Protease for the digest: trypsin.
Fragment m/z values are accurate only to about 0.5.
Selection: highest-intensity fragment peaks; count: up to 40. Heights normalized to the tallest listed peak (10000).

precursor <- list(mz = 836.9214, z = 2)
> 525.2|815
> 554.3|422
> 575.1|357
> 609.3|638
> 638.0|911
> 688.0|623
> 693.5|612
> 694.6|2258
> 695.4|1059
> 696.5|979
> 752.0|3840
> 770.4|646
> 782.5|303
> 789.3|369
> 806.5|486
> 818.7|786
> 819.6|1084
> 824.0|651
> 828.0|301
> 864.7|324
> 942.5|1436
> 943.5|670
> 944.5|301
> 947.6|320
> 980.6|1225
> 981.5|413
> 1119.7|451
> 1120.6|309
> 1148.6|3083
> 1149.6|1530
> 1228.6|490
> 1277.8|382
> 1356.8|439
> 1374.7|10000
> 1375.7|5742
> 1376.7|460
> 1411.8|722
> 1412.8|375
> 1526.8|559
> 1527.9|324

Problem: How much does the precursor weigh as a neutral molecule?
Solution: Take the m/z, subtract 1.00728, multiply what remains by 2, and you get 1671.828 Da.

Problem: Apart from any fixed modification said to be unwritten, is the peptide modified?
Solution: None.

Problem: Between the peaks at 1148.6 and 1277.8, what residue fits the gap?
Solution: Here the gap is 129.2, a match for glutamate (E) with its residue mass of 129.0.

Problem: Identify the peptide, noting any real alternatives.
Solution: GLKPEPAPLSEYEDK (99%)

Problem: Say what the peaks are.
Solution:
ion	m/z
y4	554.3
y6	770.4
y8	980.6
y10	1148.6
y10(2+)	575.1
y11	1277.8
y12	1374.7
y12(2+)	688.0
y13(2+)	752.0
b5	525.2
b7	693.5
b11	1119.7
b13	1411.8
b14	1526.8
y12-H2O	1356.8
precursor-H2O(2+)	828.0
y8 M+1	981.5
b11 M+1	1120.6
y10 M+1	1149.6
y12 M+1	1375.7
b13 M+1	1412.8
b14 M+1	1527.9

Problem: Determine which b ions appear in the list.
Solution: b5, b7, b11, b13 and b14.